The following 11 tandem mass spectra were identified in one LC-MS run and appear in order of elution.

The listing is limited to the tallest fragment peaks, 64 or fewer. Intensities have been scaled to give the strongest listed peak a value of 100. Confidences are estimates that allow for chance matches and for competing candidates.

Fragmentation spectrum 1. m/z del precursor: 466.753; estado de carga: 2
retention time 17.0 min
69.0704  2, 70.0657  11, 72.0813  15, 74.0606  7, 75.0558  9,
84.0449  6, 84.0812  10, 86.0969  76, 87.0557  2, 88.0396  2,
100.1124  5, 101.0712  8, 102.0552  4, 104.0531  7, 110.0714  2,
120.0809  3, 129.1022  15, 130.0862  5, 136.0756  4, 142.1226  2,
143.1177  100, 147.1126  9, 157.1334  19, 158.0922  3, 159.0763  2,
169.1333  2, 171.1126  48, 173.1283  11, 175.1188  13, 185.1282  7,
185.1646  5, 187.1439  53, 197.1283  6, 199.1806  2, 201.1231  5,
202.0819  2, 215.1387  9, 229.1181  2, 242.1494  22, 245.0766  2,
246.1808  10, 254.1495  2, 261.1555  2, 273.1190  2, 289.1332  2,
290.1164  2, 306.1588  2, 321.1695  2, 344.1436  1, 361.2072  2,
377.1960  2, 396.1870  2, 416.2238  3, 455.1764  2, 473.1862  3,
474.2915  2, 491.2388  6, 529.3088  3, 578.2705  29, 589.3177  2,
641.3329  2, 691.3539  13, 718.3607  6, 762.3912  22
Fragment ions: y1 +R = 175.12, y2 +M = 306.16, y3 +A = 377.20, y4 +N = 491.24, y5 +S = 578.27, y6 +L = 691.35, y7 +A = 762.39, b2 +GI = 171.11, b3 +A = 242.15, y1-NH3 = 158.09, y2-NH3 = 289.13, a2 = 143.12, int IA-CO = 157.13, int LS-CO = 173.13, int IA = 185.13, int LS = 201.12, int SN = 202.08, int SNA = 273.12, immonium L/I = 86.10, immonium N = 87.06, immonium M = 104.05
Matches:
* GIALSNAMR	secure, 99%
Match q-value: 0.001; Organism: Acetivibrio thermocellus

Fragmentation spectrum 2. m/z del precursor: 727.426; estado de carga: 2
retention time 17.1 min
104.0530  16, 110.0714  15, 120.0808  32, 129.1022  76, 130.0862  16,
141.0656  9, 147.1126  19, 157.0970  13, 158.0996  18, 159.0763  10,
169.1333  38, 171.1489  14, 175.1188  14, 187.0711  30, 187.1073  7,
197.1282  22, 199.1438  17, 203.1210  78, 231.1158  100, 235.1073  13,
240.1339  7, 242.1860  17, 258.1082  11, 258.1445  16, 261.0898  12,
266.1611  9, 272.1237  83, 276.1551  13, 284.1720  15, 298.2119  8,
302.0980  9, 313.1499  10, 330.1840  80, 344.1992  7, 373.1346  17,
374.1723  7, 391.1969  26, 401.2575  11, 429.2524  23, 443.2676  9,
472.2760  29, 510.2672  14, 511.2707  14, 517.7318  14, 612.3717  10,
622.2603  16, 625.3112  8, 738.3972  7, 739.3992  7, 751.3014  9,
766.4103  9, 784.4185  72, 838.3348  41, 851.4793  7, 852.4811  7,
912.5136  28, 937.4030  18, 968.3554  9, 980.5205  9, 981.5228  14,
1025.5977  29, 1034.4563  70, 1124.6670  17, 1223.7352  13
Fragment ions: y1 +K = 147.11, y2 +E = 276.16, y4 +PV = 472.28, y7 +PNT = 784.42, y8 +K = 912.51, y9 +L = 1025.60, y10 +V = 1124.67, y11 +V = 1223.74, y11²⁺ = 612.37, b2 +MV = 231.12, b3 +V = 330.18, b4 +V = 429.25, y1-H2O = 129.10, y1-NH3 = 130.09, y2-H2O = 258.14, y7-H2O = 766.41, a2 = 203.12, a4 = 401.26, int PV-CO = 169.13, int VV-CO = 171.15, int PV = 197.13, int VV = 199.14, int LK = 242.19, int VVV = 298.21, int PNT = 313.15, immonium M = 104.05
Matches:
* MVVVLKPNTPVEK	secure, 99%
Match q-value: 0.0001; Organism: Thermoclostridium stercorarium

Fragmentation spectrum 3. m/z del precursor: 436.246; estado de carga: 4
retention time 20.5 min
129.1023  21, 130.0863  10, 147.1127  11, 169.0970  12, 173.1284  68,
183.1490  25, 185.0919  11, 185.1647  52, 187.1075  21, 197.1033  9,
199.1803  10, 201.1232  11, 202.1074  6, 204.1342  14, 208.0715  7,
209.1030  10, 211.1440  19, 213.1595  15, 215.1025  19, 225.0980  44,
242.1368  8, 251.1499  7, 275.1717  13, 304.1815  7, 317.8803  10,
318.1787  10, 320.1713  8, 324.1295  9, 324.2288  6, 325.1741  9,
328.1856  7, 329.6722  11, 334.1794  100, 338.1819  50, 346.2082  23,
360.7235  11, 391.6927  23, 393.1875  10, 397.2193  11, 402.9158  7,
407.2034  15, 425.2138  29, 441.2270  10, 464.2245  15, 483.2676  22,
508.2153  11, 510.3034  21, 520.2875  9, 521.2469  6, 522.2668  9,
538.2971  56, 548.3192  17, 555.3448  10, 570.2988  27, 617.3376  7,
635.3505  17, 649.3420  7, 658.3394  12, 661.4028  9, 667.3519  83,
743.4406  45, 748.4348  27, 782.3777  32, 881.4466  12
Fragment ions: y1 +K = 147.11, y2 +G = 204.13, y3 +A = 275.17, y4 +A = 346.21, y5 +H = 483.27, y5²⁺ = 242.14, y6 +S = 570.30, y7 +P = 667.35, y7²⁺ = 334.18, y8 +D = 782.38, y8²⁺ = 391.69, y9 +V = 881.45, y9²⁺ = 441.23, b2 +SL = 201.12, b4 +SH = 425.21, b5 +L = 538.30, b6 +P = 635.35, b6²⁺ = 318.18, b7 +I = 748.43, y1-H2O = 129.10, y1-NH3 = 130.09, y2-NH3 = 187.11, y7-H2O = 649.34, y7-H2O²⁺ = 325.17, b4-H2O = 407.20, b5-H2O = 520.29, b6-H2O = 617.34, a2 = 173.13, a4 = 397.22, a5 = 510.30, int LP-CO = 183.15, int PS = 185.09, int IV-CO = 185.16, int SH-CO = 197.10, int HA = 209.10, int LP = 211.14, int IV = 213.16, int VD = 215.10, int SH = 225.10, int HL = 251.15, int LSH-H2O = 320.17, int LPI = 324.23, int IVD = 328.19, int LSH = 338.18, int PSHA = 393.19, int PSHAA = 464.22, int PSHAAG = 521.25
Matches:
* SLSHLPIIVDPSHAAGK	secure, 98%
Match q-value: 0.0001; Organism: Acetivibrio thermocellus

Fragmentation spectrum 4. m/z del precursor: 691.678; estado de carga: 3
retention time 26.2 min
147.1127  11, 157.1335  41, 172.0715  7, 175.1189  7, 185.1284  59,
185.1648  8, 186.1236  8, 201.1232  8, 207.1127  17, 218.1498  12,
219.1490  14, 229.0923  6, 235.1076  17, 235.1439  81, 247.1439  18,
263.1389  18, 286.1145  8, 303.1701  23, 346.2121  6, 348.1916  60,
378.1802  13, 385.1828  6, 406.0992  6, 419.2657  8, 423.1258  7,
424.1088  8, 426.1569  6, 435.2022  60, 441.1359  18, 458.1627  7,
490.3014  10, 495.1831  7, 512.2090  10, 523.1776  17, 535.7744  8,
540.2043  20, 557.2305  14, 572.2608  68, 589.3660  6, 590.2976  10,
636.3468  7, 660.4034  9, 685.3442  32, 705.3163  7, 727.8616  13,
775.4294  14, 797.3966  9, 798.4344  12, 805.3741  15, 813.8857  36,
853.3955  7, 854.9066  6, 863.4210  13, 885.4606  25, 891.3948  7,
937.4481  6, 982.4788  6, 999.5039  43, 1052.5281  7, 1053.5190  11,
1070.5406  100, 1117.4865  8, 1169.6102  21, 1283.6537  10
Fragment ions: y1 +K = 147.11, y2 +A = 218.15, y3 +C(+57.02) = 378.18, y4 +G = 435.20, y5 +H = 572.26, y6 +L = 685.34, y7 +L = 798.43, y8 +S = 885.46, y9 +N = 999.50, y10 +A = 1070.54, y10²⁺ = 535.77, y11 +V = 1169.61, y12 +N = 1283.65, y14²⁺ +GN = 727.86, y16²⁺ +GD = 813.89, y17²⁺ +V = 863.42, b2 +LA = 185.13, b3 +Y = 348.19, y2-NH3 = 201.12, y9-NH3 = 982.48, y10-H2O = 1052.53, y10-NH3 = 1053.52, y16-NH3²⁺ = 805.37, y17-NH3²⁺ = 854.91, a2 = 157.13, int GN = 172.07, int AY-CO = 207.11, int NN = 229.09, int AY = 235.11, int YV-CO = 235.14, int YV = 263.14, int GNN = 286.11, int GNNV = 385.18, int HGC(+57.02)A = 426.16
Matches:
* LAYVGDGNNVANSLLHGC(+57.02)AK	secure, 99%
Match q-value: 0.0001; Organism: Acetivibrio thermocellus

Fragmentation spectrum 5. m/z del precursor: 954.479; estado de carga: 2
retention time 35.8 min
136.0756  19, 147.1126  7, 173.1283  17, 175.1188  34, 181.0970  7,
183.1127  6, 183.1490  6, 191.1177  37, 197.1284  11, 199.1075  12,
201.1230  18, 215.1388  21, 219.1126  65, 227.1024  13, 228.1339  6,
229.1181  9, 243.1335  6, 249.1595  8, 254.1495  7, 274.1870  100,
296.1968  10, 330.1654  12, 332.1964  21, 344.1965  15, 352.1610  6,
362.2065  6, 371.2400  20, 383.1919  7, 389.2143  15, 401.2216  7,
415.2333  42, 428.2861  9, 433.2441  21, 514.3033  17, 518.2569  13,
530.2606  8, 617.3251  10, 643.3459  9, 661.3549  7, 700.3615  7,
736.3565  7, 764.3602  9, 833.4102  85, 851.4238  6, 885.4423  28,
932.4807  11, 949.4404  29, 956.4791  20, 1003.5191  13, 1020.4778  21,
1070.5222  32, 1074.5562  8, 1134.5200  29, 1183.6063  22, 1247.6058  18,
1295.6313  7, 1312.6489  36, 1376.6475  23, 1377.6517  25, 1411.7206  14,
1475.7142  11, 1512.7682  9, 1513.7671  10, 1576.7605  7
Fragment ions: y1 +R = 175.12, y2 +V = 274.19, y3 +D = 389.21, y4 +E = 518.26, y5 +V = 617.33, y6 +M(+15.99) = 764.36, y8 +GQ = 949.44, y9 +A = 1020.48, y10 +N = 1134.52, y11 +L = 1247.61, y12 +E = 1376.65, y13 +V = 1475.71, y14 +T = 1576.76, b2 +AF = 219.11, b3 +L = 332.20, b4 +T = 433.24, b6 +VE = 661.35, y6-CH4SO = 700.36, y8-CH4SO = 885.44, y9-CH4SO = 956.48, y10-CH4SO = 1070.52, y11-CH4SO = 1183.61, y12-CH4SO = 1312.65, y13-CH4SO = 1411.72, y14-CH4SO = 1512.77, b4-H2O = 415.23, b5-H2O = 514.30, b6-H2O = 643.35, a2 = 191.12, int TV-CO = 173.13, int TV-H2O = 183.11, int LT-H2O = 197.13, int TV = 201.12, int LT = 215.14, int LN = 228.13, int VE = 229.12, int EL = 243.13, int TVE = 330.17, int FLT-H2O = 344.20, int FLT = 362.21, y12 isotope = 1377.65, y14-CH4SO isotope = 1513.77
Matches:
* AFLTVELNAGQM(+15.99)VEDVR	secure, 99%
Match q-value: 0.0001; Organism: Acetivibrio thermocellus

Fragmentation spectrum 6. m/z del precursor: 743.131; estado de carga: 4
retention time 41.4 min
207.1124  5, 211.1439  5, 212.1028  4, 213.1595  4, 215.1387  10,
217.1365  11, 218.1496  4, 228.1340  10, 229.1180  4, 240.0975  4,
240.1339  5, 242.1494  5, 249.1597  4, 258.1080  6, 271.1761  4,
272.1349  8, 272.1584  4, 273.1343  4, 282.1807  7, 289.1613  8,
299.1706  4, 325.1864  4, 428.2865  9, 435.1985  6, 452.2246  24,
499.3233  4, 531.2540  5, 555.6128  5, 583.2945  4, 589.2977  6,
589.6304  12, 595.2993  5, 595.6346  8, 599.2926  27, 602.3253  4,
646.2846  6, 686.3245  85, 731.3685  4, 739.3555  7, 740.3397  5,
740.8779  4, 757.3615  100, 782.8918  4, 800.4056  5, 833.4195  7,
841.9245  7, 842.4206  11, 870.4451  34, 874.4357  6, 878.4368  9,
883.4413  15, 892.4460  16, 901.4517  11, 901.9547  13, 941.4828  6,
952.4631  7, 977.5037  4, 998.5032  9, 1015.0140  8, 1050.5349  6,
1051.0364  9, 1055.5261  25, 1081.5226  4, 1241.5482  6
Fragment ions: y2 +NR = 289.16, y3 +Y = 452.22, y4 +F = 599.29, y5 +S = 686.32, y6 +A = 757.36, y7 +L = 870.45, y8 +A = 941.48, y9 +G = 998.50, y10 +G = 1055.53, b2 +EQ = 258.11, b14²⁺ = 800.41, b16²⁺ +TT = 901.45, b19²⁺ +LGG = 1015.01, b20²⁺ +A = 1050.53, y2-NH3 = 272.13, y3-NH3 = 435.20, y6-H2O = 739.36, y6-NH3 = 740.34, b2-H2O = 240.10, b4-H2O = 531.25, b5-H2O = 646.28, b13-H2O²⁺ = 740.88, b15-H2O²⁺ = 841.92, b15-NH3²⁺ = 842.42, b16-H2O²⁺ = 892.45, b18-H2O²⁺ = 977.50, int LV = 213.16, int TL = 215.14, int LGG = 228.13, int DL = 229.12, int GAL = 242.15, int TLG = 272.16, int LGGA = 299.17, b16²⁺ isotope = 901.95, b20²⁺ isotope = 1051.04
Matches:
* EQKYDLVLVHGDTTTTLGGALASFYNR	probable, 90%
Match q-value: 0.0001; Organism: Coprothermobacter proteolyticus

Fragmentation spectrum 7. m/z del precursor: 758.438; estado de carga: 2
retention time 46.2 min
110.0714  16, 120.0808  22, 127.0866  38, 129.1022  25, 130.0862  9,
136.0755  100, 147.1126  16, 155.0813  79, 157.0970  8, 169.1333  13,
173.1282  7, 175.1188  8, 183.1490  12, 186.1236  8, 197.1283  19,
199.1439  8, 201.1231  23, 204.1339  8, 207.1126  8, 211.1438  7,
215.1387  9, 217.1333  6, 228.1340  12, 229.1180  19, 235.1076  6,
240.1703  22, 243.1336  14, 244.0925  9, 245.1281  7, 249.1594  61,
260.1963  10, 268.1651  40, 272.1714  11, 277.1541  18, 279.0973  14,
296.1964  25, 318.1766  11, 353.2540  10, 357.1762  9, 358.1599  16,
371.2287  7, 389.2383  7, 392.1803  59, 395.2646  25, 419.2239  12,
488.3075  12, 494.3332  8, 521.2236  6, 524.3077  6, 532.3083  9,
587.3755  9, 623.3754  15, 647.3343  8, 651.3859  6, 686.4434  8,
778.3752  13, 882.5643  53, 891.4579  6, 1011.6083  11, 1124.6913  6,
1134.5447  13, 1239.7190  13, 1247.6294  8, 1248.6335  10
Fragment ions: y1 +K = 147.11, y2 +L = 260.20, y3 +E = 389.24, y4 +V = 488.31, y5 +V = 587.38, y6 +V = 686.44, y8 +PV = 882.56, y9 +E = 1011.61, y10 +L = 1124.69, y11 +D = 1239.72, b2 +LY = 277.15, b3 +D = 392.18, y1-H2O = 129.10, y1-NH3 = 130.09, y3-H2O = 371.23, a2 = 249.16, int PVV = 296.20, int DLE = 358.16, int PVVV = 395.26, int PVVVV = 494.33, int YDLE = 521.22, int PVVVVE = 623.38, immonium Y = 136.08
Matches:
* LYDLEPVVVVELK	secure, 99%
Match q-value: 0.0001; Organism: Coprothermobacter proteolyticus

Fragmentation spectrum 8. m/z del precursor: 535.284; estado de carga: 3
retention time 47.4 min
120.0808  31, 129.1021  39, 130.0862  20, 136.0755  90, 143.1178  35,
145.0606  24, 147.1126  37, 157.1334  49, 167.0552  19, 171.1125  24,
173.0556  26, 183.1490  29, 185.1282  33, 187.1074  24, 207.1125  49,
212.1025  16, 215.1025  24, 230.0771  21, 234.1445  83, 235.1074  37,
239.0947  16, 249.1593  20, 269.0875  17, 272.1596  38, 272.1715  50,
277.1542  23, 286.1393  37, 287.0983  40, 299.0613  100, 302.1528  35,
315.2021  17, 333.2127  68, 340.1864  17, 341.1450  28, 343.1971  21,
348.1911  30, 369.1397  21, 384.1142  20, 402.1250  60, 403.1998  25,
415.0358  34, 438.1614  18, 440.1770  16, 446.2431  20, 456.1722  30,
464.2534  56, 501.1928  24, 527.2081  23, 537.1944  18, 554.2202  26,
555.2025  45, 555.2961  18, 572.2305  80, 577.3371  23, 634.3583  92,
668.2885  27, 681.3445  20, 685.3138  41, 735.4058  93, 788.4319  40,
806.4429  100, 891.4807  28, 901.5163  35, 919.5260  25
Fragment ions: y1 +K = 147.11, y2 +S = 234.14, y3 +V = 333.21, y4 +M = 464.25, y5 +L = 577.34, y6 +G = 634.36, y7 +T = 735.41, y8 +A = 806.44, y9 +I = 919.53, b2 +DG = 173.06, b3 +N = 287.10, b4 +D = 402.13, b5 +V = 501.19, b6 +A = 572.23, b7 +I = 685.31, y1-H2O = 129.10, y1-NH3 = 130.09, y3-H2O = 315.20, y4-H2O = 446.24, y8-H2O = 788.43, y9-H2O = 901.52, b3-H2O = 269.09, b4-H2O = 384.11, b6-H2O = 554.22, b6-NH3 = 555.20, b7-NH3 = 668.29, a2 = 145.06, int VA-CO = 143.12, int AI-CO = 157.13, int VA = 171.11, int AI = 185.13, int VS = 187.11, int DV = 215.10, int ND = 230.08, int TGL = 272.16, int DVA = 286.14, int GLM = 302.15, int IATG = 343.20, int TGLM = 403.20
Matches:
* DGNDVAIIATGLMVSK	secure, 99%
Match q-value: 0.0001; Organism: Acetivibrio thermocellus

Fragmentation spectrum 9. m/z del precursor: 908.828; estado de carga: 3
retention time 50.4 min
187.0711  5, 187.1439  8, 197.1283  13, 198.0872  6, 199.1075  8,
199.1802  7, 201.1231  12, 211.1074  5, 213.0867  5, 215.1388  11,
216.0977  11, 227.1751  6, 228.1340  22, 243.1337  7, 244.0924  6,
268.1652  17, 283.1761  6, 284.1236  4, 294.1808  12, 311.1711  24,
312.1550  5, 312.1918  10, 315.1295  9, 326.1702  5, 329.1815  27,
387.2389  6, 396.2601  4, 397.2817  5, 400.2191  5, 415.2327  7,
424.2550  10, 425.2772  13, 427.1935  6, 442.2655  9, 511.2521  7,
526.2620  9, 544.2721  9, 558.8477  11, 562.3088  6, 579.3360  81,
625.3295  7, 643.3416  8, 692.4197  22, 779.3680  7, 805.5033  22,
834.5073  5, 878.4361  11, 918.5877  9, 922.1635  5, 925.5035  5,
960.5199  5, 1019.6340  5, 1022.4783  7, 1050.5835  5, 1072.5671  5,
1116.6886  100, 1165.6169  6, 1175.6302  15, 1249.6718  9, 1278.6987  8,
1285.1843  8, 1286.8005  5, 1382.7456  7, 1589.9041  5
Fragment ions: y5 = 579.34, y6 +I = 692.42, y7 +L = 805.50, y8 +L = 918.59, y9 +T = 1019.63, y10 +P = 1116.69, y10²⁺ = 558.85, y12 +GI = 1286.80, y15 +ESS = 1589.90, b2 +VT = 201.12, b7 = 544.27, b8 +V = 643.34, b11 +YSE = 1022.48, y5-NH3 = 562.31, b7-H2O = 526.26, b8-H2O = 625.33, int TL-CO = 187.14, int TL-H2O = 197.13, int TGG-H2O = 198.09, int PT = 199.11, int LL-CO = 199.18, int TL = 215.14, int TGG = 216.10, int LL = 227.18, int EI = 243.13, int GIP = 268.17, int IPT-H2O = 294.18, int IPT = 312.19, int GTAV = 329.18, int IPTL = 425.28
Matches:
* VTGGGTAVYSEIESSGIPTLLIPGLHR	probable, 90%
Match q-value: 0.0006; Organism: Methanothermobacter thermautotrophicus

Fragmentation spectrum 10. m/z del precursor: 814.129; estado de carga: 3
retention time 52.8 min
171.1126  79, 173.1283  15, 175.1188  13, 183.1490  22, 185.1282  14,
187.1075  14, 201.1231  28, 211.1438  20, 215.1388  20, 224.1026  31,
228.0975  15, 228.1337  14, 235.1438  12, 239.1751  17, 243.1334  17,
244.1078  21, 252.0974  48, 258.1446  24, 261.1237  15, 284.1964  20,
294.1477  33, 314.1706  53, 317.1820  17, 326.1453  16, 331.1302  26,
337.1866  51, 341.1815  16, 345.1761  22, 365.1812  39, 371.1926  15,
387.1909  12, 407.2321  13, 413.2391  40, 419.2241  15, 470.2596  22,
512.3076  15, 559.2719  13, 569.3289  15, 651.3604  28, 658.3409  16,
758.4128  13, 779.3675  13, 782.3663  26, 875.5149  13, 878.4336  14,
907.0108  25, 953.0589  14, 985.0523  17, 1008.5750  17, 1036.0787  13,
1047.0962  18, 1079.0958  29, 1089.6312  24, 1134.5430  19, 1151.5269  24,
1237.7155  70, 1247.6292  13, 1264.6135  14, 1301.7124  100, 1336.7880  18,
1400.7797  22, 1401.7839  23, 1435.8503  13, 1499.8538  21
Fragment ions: y2 +M(+15.99)K = 294.15, y3 +I = 407.23, y11 = 1301.71, y11²⁺ = 651.36, y12 +V = 1400.78, y13 +V = 1499.85, y16²⁺ +VDV = 907.01, y18²⁺ +GV = 985.05, y20²⁺ +ST = 1079.10, b2 +VA = 171.11, b3 +I = 284.20, b19²⁺ = 953.06, y11-CH4SO = 1237.72, y12-CH4SO = 1336.79, y13-CH4SO = 1435.85, y20-CH4SO²⁺ = 1047.10, b20-H2O²⁺ = 1008.58, int TGV = 258.14, int VVD = 314.17, int STGV = 345.18, int GVVD = 371.19, int VVDV = 413.24, y12 isotope = 1401.78
Matches:
* VAISTGVVDVVVPLKEIANEIM(+15.99)K	probable, 90%
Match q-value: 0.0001; Organism: Acetivibrio thermocellus

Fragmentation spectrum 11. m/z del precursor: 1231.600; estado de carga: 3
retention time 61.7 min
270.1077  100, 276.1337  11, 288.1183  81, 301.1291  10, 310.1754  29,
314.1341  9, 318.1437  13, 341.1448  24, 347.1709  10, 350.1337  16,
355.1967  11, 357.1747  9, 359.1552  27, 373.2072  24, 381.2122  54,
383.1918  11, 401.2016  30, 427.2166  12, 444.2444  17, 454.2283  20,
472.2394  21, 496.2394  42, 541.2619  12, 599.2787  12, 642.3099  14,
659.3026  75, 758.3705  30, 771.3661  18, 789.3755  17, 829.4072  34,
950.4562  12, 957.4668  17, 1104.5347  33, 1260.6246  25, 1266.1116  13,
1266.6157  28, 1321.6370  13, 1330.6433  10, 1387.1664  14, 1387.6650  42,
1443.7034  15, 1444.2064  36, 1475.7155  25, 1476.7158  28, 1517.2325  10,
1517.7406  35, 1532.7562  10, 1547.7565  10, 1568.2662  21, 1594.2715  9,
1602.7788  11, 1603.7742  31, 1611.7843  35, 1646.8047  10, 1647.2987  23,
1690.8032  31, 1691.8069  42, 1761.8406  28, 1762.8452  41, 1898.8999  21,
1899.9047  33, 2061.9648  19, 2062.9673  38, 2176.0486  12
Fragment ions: y2 +YK = 310.18, y3 +A = 381.21, y4 +D = 496.24, y5 +Y = 659.30, y6 +V = 758.37, y7 +A = 829.41, y8 +Q = 957.47, y9 +F = 1104.53, y11 +GV = 1260.62, y14 +SGA = 1475.72, y16 +GA = 1603.77, y17 +S = 1690.80, y18 +A = 1761.84, y19 +H = 1898.90, y20 +Y = 2061.96, y25²⁺ = 1266.11, y27²⁺ +NQ = 1387.17, y28²⁺ +L = 1443.70, y29²⁺ +F = 1517.23, y32²⁺ +AST = 1646.80, b3 +GTE = 288.12, b4 +I = 401.20, b5 +A = 472.24, b31²⁺ = 1517.74, y26-NH3²⁺ = 1321.64, y31-NH3²⁺ = 1602.78, b3-H2O = 270.11, b4-H2O = 383.19, b5-H2O = 454.23, b6-H2O = 541.26, b7-H2O = 642.31, b8-H2O = 789.38, a4 = 373.21, a5 = 444.24, int FQ = 276.13, int YH = 301.13, int FQA = 347.17, int YDA = 350.13, int GADI = 357.17, y25²⁺ isotope = 1266.62, y27²⁺ isotope = 1387.67, y28²⁺ isotope = 1444.21, y14 isotope = 1476.72, y32²⁺ isotope = 1647.30, y17 isotope = 1691.81, y18 isotope = 1762.85, y19 isotope = 1899.90, y20 isotope = 2062.97
Matches:
* GTEIASTFLNQGADIIYHASGASGAGVFQAVYDAYK	secure, 99%
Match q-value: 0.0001; Organism: Coprothermobacter proteolyticus

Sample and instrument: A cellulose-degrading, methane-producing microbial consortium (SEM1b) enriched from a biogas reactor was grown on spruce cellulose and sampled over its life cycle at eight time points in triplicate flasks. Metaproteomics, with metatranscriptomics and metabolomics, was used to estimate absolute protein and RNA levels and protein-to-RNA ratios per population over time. Sample conditions: organism: SEM1b microbial consortium (Ruminiclostridium thermocellum, Coprothermobacter proteolyticus, Methanothermobacter thermautotrophicus and others); material: cells from culture; medium: spruce cellulose medium; time: 13 h. The proteins underwent trypsin digestion. Acquisition: HCD on Q Exactive.